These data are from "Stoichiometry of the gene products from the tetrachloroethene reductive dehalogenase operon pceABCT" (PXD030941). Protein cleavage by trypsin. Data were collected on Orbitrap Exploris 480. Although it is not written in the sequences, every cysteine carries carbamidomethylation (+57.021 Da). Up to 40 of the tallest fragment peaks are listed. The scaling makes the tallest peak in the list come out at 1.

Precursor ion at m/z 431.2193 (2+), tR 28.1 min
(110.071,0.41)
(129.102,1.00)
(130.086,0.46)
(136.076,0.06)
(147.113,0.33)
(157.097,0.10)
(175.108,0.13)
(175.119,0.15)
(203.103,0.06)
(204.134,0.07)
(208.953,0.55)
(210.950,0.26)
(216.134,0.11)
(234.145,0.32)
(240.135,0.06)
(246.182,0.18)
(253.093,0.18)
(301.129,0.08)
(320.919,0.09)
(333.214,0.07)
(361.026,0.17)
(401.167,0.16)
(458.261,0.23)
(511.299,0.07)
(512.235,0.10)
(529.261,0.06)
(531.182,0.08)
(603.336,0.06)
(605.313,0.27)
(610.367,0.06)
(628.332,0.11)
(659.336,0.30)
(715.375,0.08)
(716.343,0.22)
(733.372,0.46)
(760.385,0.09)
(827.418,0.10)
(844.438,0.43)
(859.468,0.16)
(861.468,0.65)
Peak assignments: 129.102: y1-H2O; 130.086: y1-NH3; 147.113: y1; 175.108: a2; 203.103: b2; 246.182: y2; 458.261: y4; 659.336: y6; 760.385: y7
Assignment: TTSNPDVK (confidence 99%)
Elemental formula: C35H60N10O15; Monoisotopic mass: 860.4240 Da; Explained intensity: 33%; Backbone bonds with an ion: 5 of 7; Cleavage: one end was not made by the enzyme